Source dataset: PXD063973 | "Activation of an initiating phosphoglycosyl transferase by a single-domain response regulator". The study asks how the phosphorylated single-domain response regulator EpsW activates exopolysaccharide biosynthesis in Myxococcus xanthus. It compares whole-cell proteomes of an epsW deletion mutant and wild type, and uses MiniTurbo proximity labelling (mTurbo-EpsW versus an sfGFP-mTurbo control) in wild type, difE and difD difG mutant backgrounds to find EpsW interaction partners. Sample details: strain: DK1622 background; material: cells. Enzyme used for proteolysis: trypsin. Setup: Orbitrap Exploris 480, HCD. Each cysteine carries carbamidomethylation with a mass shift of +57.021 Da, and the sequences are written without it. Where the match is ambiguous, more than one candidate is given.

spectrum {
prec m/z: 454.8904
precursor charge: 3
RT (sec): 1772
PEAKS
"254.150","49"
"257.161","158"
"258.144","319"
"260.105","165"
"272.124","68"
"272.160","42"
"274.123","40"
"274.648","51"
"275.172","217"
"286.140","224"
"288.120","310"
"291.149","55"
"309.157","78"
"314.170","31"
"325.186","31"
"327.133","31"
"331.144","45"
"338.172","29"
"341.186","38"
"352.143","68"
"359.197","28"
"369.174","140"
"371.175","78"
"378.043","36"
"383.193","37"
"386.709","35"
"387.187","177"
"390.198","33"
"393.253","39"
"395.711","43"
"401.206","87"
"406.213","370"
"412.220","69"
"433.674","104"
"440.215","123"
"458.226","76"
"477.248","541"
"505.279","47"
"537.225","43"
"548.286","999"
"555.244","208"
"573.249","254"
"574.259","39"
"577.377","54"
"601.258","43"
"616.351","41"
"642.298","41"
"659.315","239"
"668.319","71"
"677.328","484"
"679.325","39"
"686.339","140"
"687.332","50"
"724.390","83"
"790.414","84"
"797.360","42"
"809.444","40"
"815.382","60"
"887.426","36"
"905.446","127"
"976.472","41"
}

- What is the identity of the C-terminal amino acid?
  K = lysine.

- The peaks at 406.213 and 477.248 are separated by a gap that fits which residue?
  Subtraction gives 71.035, which matches the residue mass of alanine (A) (71.037).

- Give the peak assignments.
  275.172: y2
406.213: y3
477.248: y4
548.286: y5
274.648: y5^2
677.328: y6
790.414: y7
395.711: y7^2
905.446: y8
976.472: y9
286.140: b3
387.187: b4
458.226: b5
573.249: b6
686.339: b7
815.382: b8
257.161: y2-H2O
659.315: y6-H2O
386.709: y7-H2O^2
887.426: y8-H2O
369.174: b4-H2O
440.215: b5-H2O
555.244: b6-H2O
668.319: b7-H2O
797.360: b8-H2O
258.144: a3
254.150: GLT-H2O internal
260.105: MQ internal
272.124: EAA internal
272.160: GLT internal
274.123: AAM internal
288.120: TAD internal
314.170: LEA internal
331.144: AMQ internal
401.206: LTAD internal

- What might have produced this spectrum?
    DGLTADLEAAMQK | secure, 99%